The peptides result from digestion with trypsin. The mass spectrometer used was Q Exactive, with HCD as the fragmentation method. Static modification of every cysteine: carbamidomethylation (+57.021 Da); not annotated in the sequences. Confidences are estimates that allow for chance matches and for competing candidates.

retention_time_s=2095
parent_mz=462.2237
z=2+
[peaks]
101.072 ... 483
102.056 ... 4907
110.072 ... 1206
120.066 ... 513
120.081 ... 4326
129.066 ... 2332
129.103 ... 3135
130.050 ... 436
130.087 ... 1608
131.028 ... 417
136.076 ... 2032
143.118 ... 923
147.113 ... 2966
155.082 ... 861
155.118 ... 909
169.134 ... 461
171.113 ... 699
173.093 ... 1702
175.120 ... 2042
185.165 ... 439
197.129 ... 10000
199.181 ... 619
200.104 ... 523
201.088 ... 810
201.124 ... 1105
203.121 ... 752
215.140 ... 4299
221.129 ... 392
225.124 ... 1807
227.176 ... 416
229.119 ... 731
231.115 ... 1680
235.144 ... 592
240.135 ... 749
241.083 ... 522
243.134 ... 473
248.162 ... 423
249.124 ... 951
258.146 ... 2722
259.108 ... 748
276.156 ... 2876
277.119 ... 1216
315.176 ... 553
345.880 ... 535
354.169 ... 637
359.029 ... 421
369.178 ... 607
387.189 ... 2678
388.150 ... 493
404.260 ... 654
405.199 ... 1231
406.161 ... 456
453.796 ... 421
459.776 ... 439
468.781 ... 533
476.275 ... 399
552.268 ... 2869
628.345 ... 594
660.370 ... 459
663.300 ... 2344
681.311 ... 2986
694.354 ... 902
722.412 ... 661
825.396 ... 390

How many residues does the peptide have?
A total of 7 residues.

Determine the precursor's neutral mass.
Multiplying (m/z − 1.00728) by 2 gives a neutral mass of 922.433 Da.

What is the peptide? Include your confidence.
EIEFEEK 0.98

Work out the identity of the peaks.
y1 147.113, y2 276.156, y3 405.199, y4 552.268, y5 681.311, b2 243.134, y1-H2O 129.103, y1-NH3 130.087, y2-H2O 258.146, y3-H2O 387.189, y5-H2O 663.300, b2-H2O 225.124, b3-H2O 354.169, a1 102.056, a2 215.140, int. EF-CO 249.124, int. EF-H2O 259.108, int. EF 277.119, int. EFE-H2O 388.150, int. EFE 406.161, Imm-F 120.081